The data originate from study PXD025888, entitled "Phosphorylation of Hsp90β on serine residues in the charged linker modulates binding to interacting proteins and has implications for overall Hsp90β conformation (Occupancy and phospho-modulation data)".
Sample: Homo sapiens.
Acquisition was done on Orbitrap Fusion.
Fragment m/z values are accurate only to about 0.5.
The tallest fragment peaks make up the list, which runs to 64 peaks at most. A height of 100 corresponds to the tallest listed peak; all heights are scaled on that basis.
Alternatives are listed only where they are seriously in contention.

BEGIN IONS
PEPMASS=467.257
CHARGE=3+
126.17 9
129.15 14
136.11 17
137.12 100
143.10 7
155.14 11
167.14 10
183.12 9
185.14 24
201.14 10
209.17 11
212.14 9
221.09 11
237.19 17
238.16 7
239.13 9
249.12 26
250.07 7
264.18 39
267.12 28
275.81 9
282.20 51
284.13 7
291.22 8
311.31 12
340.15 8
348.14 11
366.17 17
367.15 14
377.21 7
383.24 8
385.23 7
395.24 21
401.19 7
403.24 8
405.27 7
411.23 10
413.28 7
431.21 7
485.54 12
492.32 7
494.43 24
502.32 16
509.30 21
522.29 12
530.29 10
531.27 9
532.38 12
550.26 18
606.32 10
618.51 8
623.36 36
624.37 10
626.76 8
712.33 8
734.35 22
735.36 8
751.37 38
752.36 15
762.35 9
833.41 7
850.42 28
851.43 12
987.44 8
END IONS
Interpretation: FK[+8.0142]EHVQNNLPR[+10.0083]
Probability correct: 99%
Modified residues: a heavy SILAC label on K2 and a heavy SILAC label on R11
Monoisotopic mass: 1398.7487 Da
Bond coverage: 10 of 10
Protein: Pre-mRNA-processing factor 39 (PRPF39, Q86UA1)
Residues: 247-257
Taxon: Homo sapiens
Neutral mass: 1398.749 Da
Order not fixed by the main ion series: none
Peak labels:
143.10	b2 2+
167.14	y1-H2O
185.14	y1
264.18	y2-H2O
267.12	b2-NH3
275.81	b4 2+
282.20	y2
284.13	b2
377.21	y3-H2O
385.23	a3
395.24	y3
413.28	b3
492.32	y4-NH3
494.43	y8 2+ or b8-H2O 2+
509.30	y4
522.29	a4
550.26	b4
606.32	y5-NH3
623.36	y5
624.37	y5 isotope
626.76	y10 2+
734.35	y6-NH3
735.36	y6-NH3 isotope
751.37	y6
752.36	y6 isotope
833.41	y7-NH3
850.42	y7
851.43	y7 isotope